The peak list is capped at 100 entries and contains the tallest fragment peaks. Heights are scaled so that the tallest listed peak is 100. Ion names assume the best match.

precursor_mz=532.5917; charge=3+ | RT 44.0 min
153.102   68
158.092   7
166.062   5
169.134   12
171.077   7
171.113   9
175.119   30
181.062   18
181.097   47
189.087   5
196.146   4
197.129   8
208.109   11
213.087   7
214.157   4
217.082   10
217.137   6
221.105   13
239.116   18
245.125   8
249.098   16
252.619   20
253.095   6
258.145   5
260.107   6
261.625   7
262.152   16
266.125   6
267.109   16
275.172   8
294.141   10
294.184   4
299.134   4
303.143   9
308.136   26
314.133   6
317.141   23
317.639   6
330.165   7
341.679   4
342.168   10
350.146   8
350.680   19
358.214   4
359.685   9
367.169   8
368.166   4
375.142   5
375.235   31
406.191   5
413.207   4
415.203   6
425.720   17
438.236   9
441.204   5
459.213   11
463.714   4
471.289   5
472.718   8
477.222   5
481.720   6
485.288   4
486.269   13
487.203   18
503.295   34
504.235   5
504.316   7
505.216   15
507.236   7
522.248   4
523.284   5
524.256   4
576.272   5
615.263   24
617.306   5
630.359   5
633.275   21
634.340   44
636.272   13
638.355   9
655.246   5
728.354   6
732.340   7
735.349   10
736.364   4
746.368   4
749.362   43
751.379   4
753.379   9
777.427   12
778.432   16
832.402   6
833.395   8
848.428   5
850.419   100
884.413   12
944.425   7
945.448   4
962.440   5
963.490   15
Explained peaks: {"y1 +R": 175.119, "y2 +S": 262.152, "y3 +L": 375.235, "y4 +Q": 503.295, "y5 +M": 634.340, "y6 +D": 749.362, "y8 +IT": 963.490, "b2 +EH": 267.109, "b4 +TH": 505.216, "b5 +Q": 633.275, "b5++": 317.141, "b8 +ITD": 962.440, "b8++": 481.720, "y1-NH3": 158.092, "y2-NH3": 245.125, "y4-H2O": 485.288, "y4-NH3": 486.269, "y5-NH3": 617.306, "y6-NH3": 732.340, "y7-H2O": 832.402, "b2-H2O": 249.098, "b3-H2O": 350.146, "b4-H2O": 487.203, "b5-H2O": 615.263, "b5-H2O++": 308.136, "b6-H2O": 728.354, "b7-H2O++": 415.203, "b8-H2O": 944.425, "b8-H2O++": 472.718, "a2": 239.116, "a4": 477.222, "internal MQ": 260.107, "internal HQ": 266.125, "internal HTHQ": 504.235}
Putative peptide: EHTHQITDMQLSR (secure)
Formula: C65H106N22O23S | Error: +0.7 ppm | Intensity explained: 42% | Bonds covered: 9 of 12 | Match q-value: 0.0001 | Measured neutral mass: 1594.753 Da | Residues the ladder does not order: E1-H2, T3-H4, I6-T7
Probable co-eluting peptide: TDLVETAC[+57.0215]R, 2+, precursor 532.76. Ions: b2 217.082, b3 330.165, y4 507.236, y6 735.349, y7 848.428

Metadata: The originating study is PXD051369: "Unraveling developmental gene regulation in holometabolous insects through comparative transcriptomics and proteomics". Sample: Bombyx mori. Experimental condition: material: whole animal; time: egg, freshly laid (white); stage: egg. The proteins were cleaved with trypsin. Acquired on Orbitrap Exploris 480 with HCD.